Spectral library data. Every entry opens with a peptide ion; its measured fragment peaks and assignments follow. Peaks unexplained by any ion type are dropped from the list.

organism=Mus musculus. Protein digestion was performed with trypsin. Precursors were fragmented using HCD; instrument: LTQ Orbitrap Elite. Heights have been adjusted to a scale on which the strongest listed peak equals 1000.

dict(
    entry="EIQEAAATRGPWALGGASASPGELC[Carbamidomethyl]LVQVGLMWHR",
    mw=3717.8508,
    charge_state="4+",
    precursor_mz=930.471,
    peak_list=[(898.463, 1000, "y7"), (897.957, 727, "y15++"), (1113.552, 725, "y21++ M+1"), (799.402, 724, "y6"), (1026.526, 562, "y8"), (1113.049, 483, "y21++"), (215.139, 425, "a2"), (941.975, 412, "y16++ M+1"), (353.182, 410, "b3-H2O"), (258.109, 325, "QE internal"), (941.475, 324, "y16++"), (1020.511, 297, "y18++"), (1125.589, 292, "y9"), (1398.702, 280, "y11"), (1238.667, 258, "y10"), (371.192, 254, "b3"), (1381.687, 252, "b13"), (312.179, 247, "y2"), (175.119, 237, "y1"), (482.224, 233, "b4-H2O"), (498.256, 230, "y3"), (691.347, 228, "b13++"), (1084.539, 218, "y20++"), (976.989, 218, "y17++"), (329.147, 186, "QEA internal"), (225.123, 164, "b2-H2O"), (1169.594, 162, "y22++"), (629.301, 162, "y4"), (553.263, 156, "b5-H2O")]
)
Probability correct: 99%

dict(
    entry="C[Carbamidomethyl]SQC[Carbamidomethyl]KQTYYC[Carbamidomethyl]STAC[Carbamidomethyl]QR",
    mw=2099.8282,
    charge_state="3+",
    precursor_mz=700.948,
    peak_list=[(882.357, 1000, "y7"), (722.326, 845, "y6"), (136.075, 788, "imm Y"), (1045.419, 625, "y8"), (635.294, 365, "y5"), (534.245, 350, "y4"), (893.361, 236, "b7"), (133.043, 235, "a1"), (175.119, 235, "y1"), (1056.428, 179, "b8"), (1208.480, 161, "y9"), (463.210, 161, "y3"), (376.129, 131, "b3"), (248.069, 126, "b2"), (447.182, 119, "b7++"), (220.075, 115, "a2"), (875.349, 113, "b7-H2O"), (863.361, 81, "y13++"), (358.117, 80, "b3-H2O"), (438.177, 77, "b7-H2O++")]
)
Probability correct: 99%